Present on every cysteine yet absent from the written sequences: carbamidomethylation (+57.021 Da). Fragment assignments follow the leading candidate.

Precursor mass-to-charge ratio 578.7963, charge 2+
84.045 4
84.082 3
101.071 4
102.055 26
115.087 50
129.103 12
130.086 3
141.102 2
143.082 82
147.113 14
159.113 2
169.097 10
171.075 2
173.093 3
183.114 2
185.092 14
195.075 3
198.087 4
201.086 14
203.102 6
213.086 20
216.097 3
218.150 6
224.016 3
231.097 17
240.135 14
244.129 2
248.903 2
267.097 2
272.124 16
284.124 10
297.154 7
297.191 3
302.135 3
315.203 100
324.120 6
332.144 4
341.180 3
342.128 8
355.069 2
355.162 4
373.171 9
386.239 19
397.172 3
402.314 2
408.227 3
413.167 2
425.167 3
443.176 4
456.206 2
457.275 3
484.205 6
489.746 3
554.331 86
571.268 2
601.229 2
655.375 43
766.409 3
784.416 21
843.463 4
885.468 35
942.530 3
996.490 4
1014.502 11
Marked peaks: y1 +K 147.113, y2 +A 218.150, y3 +P 315.203, y4 +A 386.239, y5 +A 457.275, y6 +P 554.331, y7 +T 655.375, y8 +E 784.416, y9 +T 885.468, y10 +E 1014.502, b2 +AA 143.082, b3 +E 272.124, b4 +T 373.171, y1-H2O 129.103, y1-NH3 130.086, y3-H2O 297.191, y8-H2O 766.409, y10-H2O 996.490, b4-H2O 355.162, b5-H2O 484.205, a2 115.087, a3 244.129, internal PA-CO 141.102, internal PA 169.097, internal AE-CO 173.093, internal AE 201.086, internal ET-CO 203.102, internal ET-H2O 213.086, internal ET 231.097, internal PAA 240.135, internal AET-H2O 284.124, internal AET 302.135, internal TET 332.144, internal TPAA 341.180, internal PAAPA 408.227, imm. E-H2O 84.045, imm. K-NH3 84.082, imm. E 102.055
Rank 1: AAETETPAAPAK (0.99)
Calculated mass: 1155.5772 Da
Error: +0.8 ppm
Share of listed intensity explained: 88%
Cleavages seen: 10 of 11
Neutral mass: 1155.578 Da
Residues whose order the peaks leave open: none

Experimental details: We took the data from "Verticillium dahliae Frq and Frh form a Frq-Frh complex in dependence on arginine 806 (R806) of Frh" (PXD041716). Sample origin: Verticillium dahliae JR2. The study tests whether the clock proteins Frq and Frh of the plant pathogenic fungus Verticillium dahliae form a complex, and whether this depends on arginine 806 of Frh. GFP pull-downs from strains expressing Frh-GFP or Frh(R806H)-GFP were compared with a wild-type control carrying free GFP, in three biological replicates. Recorded for this sample: strain: JR2; material: mycelium; medium: simulated xylem medium; time: 2 days; extract: GFP pull-down eluate. Proteins were digested with trypsin. The peptides were measured on Q Exactive HF. Processing: isotope clusters collapsed and converted to charge 1; other peaks left as measured.